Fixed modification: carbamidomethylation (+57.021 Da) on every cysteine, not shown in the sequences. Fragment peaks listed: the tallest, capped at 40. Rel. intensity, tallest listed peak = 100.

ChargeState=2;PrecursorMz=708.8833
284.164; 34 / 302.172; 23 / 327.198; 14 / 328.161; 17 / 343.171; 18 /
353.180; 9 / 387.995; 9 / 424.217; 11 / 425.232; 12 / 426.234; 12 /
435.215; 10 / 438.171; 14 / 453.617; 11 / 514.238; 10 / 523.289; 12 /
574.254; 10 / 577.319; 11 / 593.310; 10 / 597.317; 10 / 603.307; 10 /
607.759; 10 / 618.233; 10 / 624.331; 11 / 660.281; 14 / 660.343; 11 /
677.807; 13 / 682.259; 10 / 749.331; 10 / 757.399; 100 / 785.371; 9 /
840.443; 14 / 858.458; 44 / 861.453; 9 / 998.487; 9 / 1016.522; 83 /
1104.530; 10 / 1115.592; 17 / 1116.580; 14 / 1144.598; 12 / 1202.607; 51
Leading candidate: TLSVSATPSTDPIK [high, 90%]
Mods: none
Elemental formula: C61H105N15O23
Error: +0.9 ppm
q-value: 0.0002
Source protein: UPF0257 lipoprotein YnfC (ynfC, Q8X799)
Protein positions: 164-177
Taxon: Escherichia coli
Order taken from the database: T1-L2, S5-A6, T7-P8, S9-K14
Ion assignments: 858.458 is y(8); 1016.522 is y(10); 1115.592 is y(11); 1202.607 is y(12); 302.172 is b(3); 757.399 is b(8); 840.443 is y(8)-H2O; 593.310 is y(12)-NH3^2; 284.164 is b(3)-H2O

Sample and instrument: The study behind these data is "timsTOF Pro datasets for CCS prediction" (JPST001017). The sample derives from Escherichia coli. Recorded for this sample: run type: fraction series; extract: tryptic digest, SCX StageTip fractionation; fraction: SCX fraction 2. Enzyme: trypsin. Acquisition was done on timsTOF Pro.